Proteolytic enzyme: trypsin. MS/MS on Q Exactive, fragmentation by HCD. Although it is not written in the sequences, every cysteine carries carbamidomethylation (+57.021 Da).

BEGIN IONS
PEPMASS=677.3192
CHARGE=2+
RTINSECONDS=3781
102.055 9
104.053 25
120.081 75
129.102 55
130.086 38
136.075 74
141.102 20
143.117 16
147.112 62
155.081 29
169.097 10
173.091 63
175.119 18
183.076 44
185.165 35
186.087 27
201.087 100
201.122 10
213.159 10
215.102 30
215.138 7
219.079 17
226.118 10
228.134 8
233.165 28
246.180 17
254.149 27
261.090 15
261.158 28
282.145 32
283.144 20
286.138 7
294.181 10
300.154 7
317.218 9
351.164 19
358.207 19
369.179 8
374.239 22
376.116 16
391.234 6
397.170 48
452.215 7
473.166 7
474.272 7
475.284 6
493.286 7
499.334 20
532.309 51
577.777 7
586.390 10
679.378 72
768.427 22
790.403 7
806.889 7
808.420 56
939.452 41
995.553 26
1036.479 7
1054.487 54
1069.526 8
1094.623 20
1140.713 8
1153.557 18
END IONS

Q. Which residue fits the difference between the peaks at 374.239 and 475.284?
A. The step is 101.045; threonine (T) has residue mass 101.048 and matches it.

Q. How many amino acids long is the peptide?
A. Residue count: 13.

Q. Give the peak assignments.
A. 102.055 is a1, 104.053 is M immonium, 120.081 is F immonium, 129.102 is y1-H2O, 130.086 is y1-NH3, 147.112 is y1, 173.091 is a2, 183.076 is b2-H2O, 201.087 is b2, 215.102 is int(VD), 228.134 is int(GAV), 246.180 is y2, 261.090 is int(ME), 282.145 is b3-H2O, 286.138 is int(AVD), 300.154 is b3, 317.218 is y3, 374.239 is y4, 376.116 is int(DME), 397.170 is b4-H2O, 475.284 is y5, 532.309 is y6, 679.378 is y7, 790.403 is y8-H2O, 808.420 is y8, 939.452 is y9, 1036.479 is y10-H2O, 1054.487 is y10, 1153.557 is y11

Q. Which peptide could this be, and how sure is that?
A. {"EAVDMEFGTGAVK": 0.99}

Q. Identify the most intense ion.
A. The identity of the m/z 201.087 peak is b2: the first 2 residues (EA), charge 1+.